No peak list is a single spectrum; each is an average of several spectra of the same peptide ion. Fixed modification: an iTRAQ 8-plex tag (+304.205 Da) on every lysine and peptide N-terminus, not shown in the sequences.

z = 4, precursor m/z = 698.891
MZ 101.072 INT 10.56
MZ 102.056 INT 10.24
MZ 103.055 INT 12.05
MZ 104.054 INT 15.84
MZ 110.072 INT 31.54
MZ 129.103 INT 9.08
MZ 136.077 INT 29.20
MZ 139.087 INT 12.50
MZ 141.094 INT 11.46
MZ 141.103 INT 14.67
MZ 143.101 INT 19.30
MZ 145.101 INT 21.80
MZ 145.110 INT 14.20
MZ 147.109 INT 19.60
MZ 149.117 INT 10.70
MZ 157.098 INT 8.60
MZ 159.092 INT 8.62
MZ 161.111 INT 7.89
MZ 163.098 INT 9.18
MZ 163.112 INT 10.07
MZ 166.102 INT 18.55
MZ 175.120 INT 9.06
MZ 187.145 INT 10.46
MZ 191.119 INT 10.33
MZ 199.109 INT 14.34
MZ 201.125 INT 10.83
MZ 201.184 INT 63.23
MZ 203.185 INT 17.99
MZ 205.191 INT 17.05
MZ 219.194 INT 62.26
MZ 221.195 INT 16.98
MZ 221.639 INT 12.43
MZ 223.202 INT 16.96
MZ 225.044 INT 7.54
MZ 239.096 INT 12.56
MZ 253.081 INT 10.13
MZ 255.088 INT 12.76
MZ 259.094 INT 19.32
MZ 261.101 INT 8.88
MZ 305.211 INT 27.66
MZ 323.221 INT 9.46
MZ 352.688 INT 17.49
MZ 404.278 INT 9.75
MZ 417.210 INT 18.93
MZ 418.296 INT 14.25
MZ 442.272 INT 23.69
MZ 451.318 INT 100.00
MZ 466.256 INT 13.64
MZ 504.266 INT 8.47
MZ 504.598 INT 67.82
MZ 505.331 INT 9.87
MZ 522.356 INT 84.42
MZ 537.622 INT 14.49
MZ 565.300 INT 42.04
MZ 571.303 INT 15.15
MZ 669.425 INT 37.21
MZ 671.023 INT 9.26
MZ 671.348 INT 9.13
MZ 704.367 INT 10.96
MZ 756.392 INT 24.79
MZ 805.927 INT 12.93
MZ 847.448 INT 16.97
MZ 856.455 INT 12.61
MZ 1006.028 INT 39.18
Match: HFDEMKDVTIADLFAK
Certainty: 0.99
Calculated mass: 2791.5347 Da
Bonds covered: 11 of 15
From protein: Glucose-6-phosphate isomerase (pgi, P0A6T1)
Order not shown by the fragments: F2-D3, M5-K6, I10-D12
Marked peaks:
immonium E: 102.056
immonium M: 104.054
immonium H: 110.072
internal-VT: 201.125
b1^2: 221.639
tag ion: 305.211
b3^2: 352.688
b4^2: 417.210
b1: 442.272
y1: 451.318
b6^3: 466.256
b7^3: 504.598
y2-NH3: 505.331
y2: 522.356
b8^3: 537.622
b9^3: 571.303
y3: 669.425
b12^3: 671.023
b12^3 13C: 671.348
b3: 704.367
b7^2: 756.392
b8^2: 805.927
b9-H2O^2: 847.448
b9^2: 856.455
b12^2: 1006.028

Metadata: Material from Escherichia coli was analysed. Fragmentation was done with HCD.